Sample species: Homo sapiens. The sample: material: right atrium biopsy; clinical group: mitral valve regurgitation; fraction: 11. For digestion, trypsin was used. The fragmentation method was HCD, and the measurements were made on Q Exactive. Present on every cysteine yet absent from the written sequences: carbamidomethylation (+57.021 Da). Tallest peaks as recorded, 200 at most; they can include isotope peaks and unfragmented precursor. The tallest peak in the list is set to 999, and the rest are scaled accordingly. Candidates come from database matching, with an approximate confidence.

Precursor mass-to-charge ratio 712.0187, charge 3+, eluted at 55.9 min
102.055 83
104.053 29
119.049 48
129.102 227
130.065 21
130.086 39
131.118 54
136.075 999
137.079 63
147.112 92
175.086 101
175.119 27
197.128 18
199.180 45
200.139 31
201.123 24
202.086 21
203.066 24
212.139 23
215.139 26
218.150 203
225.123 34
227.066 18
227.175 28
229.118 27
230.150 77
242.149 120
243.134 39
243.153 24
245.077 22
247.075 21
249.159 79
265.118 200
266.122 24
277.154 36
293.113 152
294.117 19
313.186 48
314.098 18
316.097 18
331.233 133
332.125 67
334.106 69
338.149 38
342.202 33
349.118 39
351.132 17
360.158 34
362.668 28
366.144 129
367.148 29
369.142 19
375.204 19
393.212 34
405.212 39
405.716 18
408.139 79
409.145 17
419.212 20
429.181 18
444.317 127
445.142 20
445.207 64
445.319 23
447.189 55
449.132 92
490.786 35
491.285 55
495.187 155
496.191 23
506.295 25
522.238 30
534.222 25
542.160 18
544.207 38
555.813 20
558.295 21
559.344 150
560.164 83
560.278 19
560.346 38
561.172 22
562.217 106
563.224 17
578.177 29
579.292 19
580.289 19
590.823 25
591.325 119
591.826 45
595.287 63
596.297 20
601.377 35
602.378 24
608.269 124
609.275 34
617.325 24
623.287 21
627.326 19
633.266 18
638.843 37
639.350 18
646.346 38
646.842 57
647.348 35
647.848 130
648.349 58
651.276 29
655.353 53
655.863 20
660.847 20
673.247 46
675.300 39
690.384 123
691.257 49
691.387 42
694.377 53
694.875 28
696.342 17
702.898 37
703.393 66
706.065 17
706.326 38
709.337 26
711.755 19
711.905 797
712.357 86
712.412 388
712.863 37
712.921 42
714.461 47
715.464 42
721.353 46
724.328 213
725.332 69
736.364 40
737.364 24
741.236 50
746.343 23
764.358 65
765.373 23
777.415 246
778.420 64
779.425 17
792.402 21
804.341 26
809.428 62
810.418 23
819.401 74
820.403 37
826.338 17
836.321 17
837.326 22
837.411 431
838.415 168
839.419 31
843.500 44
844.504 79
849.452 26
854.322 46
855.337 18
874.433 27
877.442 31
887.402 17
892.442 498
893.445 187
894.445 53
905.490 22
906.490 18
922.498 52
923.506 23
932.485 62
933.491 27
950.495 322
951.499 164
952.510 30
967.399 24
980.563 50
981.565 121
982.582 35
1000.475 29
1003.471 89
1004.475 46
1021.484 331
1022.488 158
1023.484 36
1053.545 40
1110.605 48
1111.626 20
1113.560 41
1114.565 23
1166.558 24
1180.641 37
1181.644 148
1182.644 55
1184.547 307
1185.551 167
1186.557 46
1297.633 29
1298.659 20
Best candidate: TKYW[Oxidation]ELIYEDSMDLIAK
Reliability: 0.90
Modifications: oxidation on W4; Formula: C98H148N20O31S; Monoisotopic mass: 2133.0340 Da; Precursor error: +0.1 ppm; Intensity explained: 62%; Bond coverage: 15 of 16; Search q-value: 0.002; From protein: Citrate synthase, mitochondrial (CS, O75390)
Fragment matches: 102.055 immonium E, 104.053 immonium M, 129.102 y1-H2O, 130.086 y1-NH3, 136.075 immonium Y, 137.079 immonium Y iso1, 147.112 y1, 199.180 internal-LI-CO, 200.139 y2-H2O, 201.123 y2-NH3, 203.066 internal-DS, 212.139 b2-H2O, 215.139 internal-EL-CO, 218.150 y2, 225.123 internal-EL-H2O, 227.066 internal-ED-H2O, 227.175 internal-LI, 229.118 internal-DL, 230.150 b2, 243.134 internal-EL, 245.077 internal-ED, 247.075 internal-MD, 249.159 internal-IY-CO, 265.118 internal-YE-CO, 266.122 internal-YE-CO iso1, 277.154 internal-IY, 293.113 internal-YE, 294.117 internal-YE iso1, 316.097 internal-DSM-H2O, 331.233 y3, 332.125 internal-W[Oxidation]E, 334.106 internal-DSM, 338.149 internal-YW[Oxidation]-CO, 342.202 internal-DLI, 360.158 internal-MDL, 362.668 b5++, 366.144 internal-YW[Oxidation], 367.148 internal-YW[Oxidation] iso1, 375.204 b3-H2O, 393.212 b3, 408.139 internal-YED, 409.145 internal-YED iso1, 419.212 b6++, 444.317 y4, 445.207 internal-W[Oxidation]EL, 445.319 y4 iso1, 447.189 internal-SMDL, 449.132 internal-DSMD, 495.187 internal-YW[Oxidation]E, 496.191 internal-YW[Oxidation]E iso1, 558.295 internal-W[Oxidation]ELI, 559.344 y5, 560.346 y5 iso1, 595.287 b4, 608.269 internal-YW[Oxidation]EL, 609.275 internal-YW[Oxidation]EL iso1, 690.384 y6, 691.387 y6 iso1, 724.328 b5, 725.332 b5 iso1, 777.415 y7, 778.420 y7 iso1, 779.425 y7 iso2, 819.401 b6-H2O, 820.403 b6-H2O iso1, 837.411 b6, 838.415 b6 iso1, 839.419 b6 iso2, 874.433 y8-H2O, 892.442 y8, 893.445 y8 iso1, 894.445 y8 iso2, 922.498 a7, 923.506 a7 iso1, 932.485 b7-H2O, 933.491 b7-H2O iso1, 950.495 b7, 951.499 b7 iso1, 952.510 b7 iso2, 1003.471 y9-H2O, 1004.475 y9-H2O iso1, 1021.484 y9, 1022.488 y9 iso1, 1023.484 y9 iso2, 1113.560 b8, 1114.565 b8 iso1, 1184.547 y10, 1185.551 y10 iso1, 1186.557 y10 iso2, 1297.633 y11